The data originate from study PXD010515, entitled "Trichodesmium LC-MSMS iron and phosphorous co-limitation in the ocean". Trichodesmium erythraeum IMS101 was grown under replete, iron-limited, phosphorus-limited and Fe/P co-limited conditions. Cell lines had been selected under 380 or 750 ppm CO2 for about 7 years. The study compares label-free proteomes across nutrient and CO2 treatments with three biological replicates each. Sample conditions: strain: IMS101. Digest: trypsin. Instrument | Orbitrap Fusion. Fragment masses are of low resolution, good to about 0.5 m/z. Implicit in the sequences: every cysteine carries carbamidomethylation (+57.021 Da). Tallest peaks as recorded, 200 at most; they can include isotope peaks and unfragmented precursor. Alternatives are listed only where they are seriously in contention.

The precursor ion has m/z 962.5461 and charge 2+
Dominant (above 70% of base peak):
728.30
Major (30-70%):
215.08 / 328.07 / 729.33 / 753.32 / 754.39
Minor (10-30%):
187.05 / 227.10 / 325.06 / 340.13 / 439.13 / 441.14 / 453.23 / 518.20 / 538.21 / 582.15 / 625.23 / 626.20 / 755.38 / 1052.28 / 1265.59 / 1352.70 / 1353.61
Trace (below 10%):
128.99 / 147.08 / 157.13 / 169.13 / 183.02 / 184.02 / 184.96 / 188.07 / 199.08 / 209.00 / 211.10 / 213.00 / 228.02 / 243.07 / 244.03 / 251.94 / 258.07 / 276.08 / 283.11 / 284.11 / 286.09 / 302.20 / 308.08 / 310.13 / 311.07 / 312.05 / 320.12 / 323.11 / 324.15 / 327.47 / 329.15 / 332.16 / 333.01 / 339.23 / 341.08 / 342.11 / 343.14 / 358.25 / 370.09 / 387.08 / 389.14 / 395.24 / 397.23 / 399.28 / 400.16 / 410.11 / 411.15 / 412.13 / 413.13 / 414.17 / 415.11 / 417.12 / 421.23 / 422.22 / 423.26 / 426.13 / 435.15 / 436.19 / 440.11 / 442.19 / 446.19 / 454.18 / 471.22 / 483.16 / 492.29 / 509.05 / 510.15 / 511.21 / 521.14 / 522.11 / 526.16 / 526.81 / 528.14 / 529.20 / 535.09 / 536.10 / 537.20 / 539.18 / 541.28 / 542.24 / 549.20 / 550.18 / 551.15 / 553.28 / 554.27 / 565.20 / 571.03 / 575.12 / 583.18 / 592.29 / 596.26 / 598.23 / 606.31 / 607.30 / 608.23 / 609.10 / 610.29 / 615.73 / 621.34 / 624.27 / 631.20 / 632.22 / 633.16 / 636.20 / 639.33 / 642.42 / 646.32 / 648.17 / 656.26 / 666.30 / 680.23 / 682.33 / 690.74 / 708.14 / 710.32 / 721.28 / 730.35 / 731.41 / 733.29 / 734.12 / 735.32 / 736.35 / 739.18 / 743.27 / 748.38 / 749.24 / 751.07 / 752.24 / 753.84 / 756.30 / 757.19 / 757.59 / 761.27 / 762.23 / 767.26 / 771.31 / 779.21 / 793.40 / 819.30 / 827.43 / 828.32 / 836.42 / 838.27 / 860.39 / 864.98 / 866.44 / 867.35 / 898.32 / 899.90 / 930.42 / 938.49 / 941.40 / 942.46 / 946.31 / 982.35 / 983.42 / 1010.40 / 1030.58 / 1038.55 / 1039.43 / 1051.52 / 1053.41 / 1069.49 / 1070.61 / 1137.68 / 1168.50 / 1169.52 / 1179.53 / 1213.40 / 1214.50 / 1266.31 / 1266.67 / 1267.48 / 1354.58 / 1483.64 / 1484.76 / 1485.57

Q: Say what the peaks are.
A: 147.08 [y(1)]; 276.08 [y(2)]; 389.14 [y(3)]; 518.20 [y(4)]; 728.30 [y(6)]; 941.40 [y(8)]; 1069.49 [y(9)]; 1265.59 [y(11)]; 1352.70 [y(12)]; 1483.64 [y(13)]; 215.08 [b(2)]; 328.07 [b(3)]; 441.14 [b(4)]; 983.42 [b(9)]; 128.99 [y(1)-H2O]; 258.07 [y(2)-H2O]; 710.32 [y(6)-H2O]; 1051.52 [y(9)-H2O]; 310.13 [b(3)-H2O]; 423.26 [b(4)-H2O]; 1179.53 [b(11)-NH3]; 187.05 [a(2)]; 729.33 [y(6) isotope]; 942.46 [y(8) isotope]; 1070.61 [y(9) isotope]; 1353.61 [y(12) isotope]; 1484.76 [y(13) isotope]

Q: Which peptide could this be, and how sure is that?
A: {"TIILMSPVQNVPIELEK": "99%"}

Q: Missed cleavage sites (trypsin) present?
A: Count: 0.

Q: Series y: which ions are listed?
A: y1, y2, y3, y4, y6, y8, y9, y11, y12 and y13.

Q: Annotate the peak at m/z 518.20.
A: The peak at m/z 518.20 belongs to y(4), i.e. the last 4 residues (ELEK), charge 1+.

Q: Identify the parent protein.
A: Uncharacterized AAA domain-containing protein ycf46 (Tery_1047, Q117A5), residues 119 to 135.